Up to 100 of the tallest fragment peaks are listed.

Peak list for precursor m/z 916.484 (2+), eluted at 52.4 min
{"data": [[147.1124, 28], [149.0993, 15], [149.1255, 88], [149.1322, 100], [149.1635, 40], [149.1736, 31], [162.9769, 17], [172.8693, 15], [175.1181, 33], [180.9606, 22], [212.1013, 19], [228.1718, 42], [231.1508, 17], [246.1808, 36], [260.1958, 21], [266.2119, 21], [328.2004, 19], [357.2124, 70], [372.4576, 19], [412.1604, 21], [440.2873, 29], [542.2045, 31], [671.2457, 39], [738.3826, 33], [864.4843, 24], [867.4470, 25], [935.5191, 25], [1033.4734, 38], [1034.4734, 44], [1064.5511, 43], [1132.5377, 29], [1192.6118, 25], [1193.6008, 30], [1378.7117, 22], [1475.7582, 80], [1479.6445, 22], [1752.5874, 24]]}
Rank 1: VKEPSVQEATSTSDILK, 0.99
Formula: C78H134N20O30; Protein match: Serine/arginine repetitive matrix protein 1 (SRRM1, Q8IYB3); Residues: 230-246; Protein's organism: Homo sapiens; Precursor neutral mass: 1830.953 Da
Identified fragments:
m/z 147.1124: y1
m/z 260.1958: y2
m/z 864.4843: y8
m/z 935.5191: y9
m/z 1064.5511: y10
m/z 1192.6118: y11
m/z 1378.7117: y13
m/z 1475.7582: y14
m/z 738.3826: y14++
m/z 228.1718: b2
m/z 357.2124: b3

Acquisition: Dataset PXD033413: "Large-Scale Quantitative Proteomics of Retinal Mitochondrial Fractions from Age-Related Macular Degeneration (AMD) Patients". Taxonomy: Homo sapiens. Recorded for this sample: material: retinal pigment epithelium, organelle-enriched fraction; clinical group: early AMD (Minnesota Grading System stage 2). Enzyme used for proteolysis: trypsin. These spectra were measured on Orbitrap Fusion Lumos.